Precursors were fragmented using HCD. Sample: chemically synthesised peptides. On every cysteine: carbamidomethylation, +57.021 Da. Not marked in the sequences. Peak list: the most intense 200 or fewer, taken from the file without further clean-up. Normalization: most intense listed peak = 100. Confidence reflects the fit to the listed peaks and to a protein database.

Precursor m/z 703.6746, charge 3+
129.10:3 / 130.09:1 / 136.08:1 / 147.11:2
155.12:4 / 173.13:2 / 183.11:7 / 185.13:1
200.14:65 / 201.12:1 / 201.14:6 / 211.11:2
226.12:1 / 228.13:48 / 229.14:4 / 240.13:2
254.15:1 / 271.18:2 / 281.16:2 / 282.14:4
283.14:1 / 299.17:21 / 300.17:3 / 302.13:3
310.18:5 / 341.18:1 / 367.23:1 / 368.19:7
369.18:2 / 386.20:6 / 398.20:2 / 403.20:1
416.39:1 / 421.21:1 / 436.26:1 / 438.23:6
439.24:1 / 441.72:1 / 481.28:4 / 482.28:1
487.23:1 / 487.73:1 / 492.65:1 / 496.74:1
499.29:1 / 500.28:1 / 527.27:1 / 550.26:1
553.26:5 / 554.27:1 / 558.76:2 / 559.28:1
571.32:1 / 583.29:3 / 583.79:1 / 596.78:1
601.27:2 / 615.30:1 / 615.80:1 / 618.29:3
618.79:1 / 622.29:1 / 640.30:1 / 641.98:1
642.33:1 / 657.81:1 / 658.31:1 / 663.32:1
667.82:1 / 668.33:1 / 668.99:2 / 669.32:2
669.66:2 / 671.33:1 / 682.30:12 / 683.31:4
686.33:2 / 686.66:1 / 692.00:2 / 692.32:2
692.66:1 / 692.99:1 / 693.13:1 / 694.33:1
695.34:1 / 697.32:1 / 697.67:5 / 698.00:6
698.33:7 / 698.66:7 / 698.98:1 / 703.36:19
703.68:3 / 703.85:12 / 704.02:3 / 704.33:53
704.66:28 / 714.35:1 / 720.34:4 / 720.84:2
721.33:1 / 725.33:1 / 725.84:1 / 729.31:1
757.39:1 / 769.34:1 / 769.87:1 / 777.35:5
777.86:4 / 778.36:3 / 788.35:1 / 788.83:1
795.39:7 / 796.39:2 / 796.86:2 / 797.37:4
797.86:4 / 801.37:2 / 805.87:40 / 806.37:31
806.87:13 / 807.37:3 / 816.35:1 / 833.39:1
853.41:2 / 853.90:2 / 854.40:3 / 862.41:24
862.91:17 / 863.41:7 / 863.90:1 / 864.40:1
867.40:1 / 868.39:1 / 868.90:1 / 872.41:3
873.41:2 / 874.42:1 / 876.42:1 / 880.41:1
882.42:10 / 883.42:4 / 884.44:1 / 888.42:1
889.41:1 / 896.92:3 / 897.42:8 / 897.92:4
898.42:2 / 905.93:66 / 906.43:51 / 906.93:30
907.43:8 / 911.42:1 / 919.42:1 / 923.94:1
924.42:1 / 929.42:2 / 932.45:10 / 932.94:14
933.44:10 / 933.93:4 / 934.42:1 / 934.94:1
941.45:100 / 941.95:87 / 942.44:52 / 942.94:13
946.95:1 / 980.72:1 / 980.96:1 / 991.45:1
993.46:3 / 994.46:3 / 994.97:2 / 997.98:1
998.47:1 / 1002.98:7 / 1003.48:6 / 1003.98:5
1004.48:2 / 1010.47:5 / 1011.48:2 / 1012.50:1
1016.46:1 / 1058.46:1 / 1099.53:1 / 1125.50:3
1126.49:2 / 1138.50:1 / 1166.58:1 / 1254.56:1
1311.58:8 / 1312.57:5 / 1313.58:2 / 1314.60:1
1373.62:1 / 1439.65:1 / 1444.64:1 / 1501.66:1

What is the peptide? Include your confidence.
NLASIGNKGEDQSIEDQYK (0.99)

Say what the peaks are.
147.11	y1
310.18	y2
438.23	y3
553.26	y4
682.30	y5
795.39	y6
398.20	y6++
882.42	y7
1010.47	y8
1125.50	y9
1254.56	y10
1311.58	y11
1439.65	y12
720.34	y12++
777.35	y13++
805.87	y14++
862.41	y15++
905.93	y16++
941.45	y17++
997.98	y18++
228.13	b2
299.17	b3
386.20	b4
499.29	b5
1099.53	b11
550.26	b11++
657.81	b13++
714.35	b14++
129.10	y1-H2O
130.09	y1-NH3
421.21	y3-NH3
864.40	y7-H2O
993.46	y8-NH3
496.74	y8-H2O++
796.86	y14-H2O++
797.37	y14-NH3++
853.41	y15-H2O++
853.90	y15-NH3++
896.92	y16-H2O++
897.42	y16-NH3++
932.45	y17-H2O++
932.94	y17-NH3++
211.11	b2-NH3
281.16	b3-H2O
282.14	b3-NH3
368.19	b4-H2O
369.18	b4-NH3
481.28	b5-H2O
769.87	b15-H2O++
200.14	a2
271.18	a3
697.67	precursor-H2O+++
173.13	int. SI-CO
183.11	int. SI-H2O
185.13	int. LA
201.12	int. SI
136.08	Y immonium
201.14	a2 isotope
229.14	b2 isotope
439.24	y3 isotope
482.28	b5-H2O isotope
658.31	b13++ isotope
683.31	y5 isotope
698.00	precursor-H2O+++ isotope
698.33	precursor-H2O+++ 2nd isotope
720.84	y12++ isotope
721.33	y12++ 2nd isotope
806.37	y14++ isotope
806.87	y14++ 2nd isotope
807.37	y14++ 3rd isotope
862.91	y15++ isotope
863.41	y15++ 2nd isotope
883.42	y7 isotope
897.92	y16-NH3++ isotope
898.42	y16-NH3++ 2nd isotope
906.43	y16++ isotope
906.93	y16++ 2nd isotope
907.43	y16++ 3rd isotope
933.44	y17-NH3++ isotope
941.95	y17++ isotope
942.44	y17++ 2nd isotope
942.94	y17++ 3rd isotope
994.46	y8-NH3 isotope
1126.49	y9 isotope
1312.57	y11 isotope
1313.58	y11 2nd isotope

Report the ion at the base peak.
Ion y17++ is the peak at m/z 941.45: the last 17 residues (ASIGNKGEDQSIEDQYK), charge 2+.